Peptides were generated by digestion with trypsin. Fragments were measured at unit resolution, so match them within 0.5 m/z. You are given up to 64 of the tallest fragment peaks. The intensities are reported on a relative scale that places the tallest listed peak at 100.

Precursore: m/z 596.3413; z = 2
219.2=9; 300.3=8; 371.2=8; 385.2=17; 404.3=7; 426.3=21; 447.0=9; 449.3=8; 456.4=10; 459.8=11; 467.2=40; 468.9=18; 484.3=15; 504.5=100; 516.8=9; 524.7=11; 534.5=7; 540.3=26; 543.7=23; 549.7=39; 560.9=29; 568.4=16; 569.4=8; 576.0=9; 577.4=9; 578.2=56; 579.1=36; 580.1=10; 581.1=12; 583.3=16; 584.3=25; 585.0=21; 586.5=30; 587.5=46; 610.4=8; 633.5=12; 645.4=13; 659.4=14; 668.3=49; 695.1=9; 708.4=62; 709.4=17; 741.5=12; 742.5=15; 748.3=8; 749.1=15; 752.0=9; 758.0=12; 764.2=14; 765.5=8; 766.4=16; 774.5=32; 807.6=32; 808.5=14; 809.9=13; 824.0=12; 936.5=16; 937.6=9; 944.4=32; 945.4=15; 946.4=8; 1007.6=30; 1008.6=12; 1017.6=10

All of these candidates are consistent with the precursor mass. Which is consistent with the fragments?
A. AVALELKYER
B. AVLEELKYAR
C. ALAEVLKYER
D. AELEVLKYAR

Choose C, ALAEVLKYER. Count of matched b and y ions: 5 for A, 3 for B, 12 for C and 4 for D.

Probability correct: 0.99
Interpreted peaks:
- y3, 467.2
- y5, 708.4
- y6, 807.6
- y6^2+, 404.3
- y7, 936.5
- y7^2+, 468.9
- y8, 1007.6
- y8^2+, 504.5
- y9^2+, 560.9
- b4, 385.2
- b5, 484.3
- b9, 1017.6
- y3-H2O, 449.3
- prec-H2O^2+, 587.5
- y5 iso1, 709.4
- y6 iso1, 808.5
- y7 iso1, 937.6
- y8 iso1, 1008.6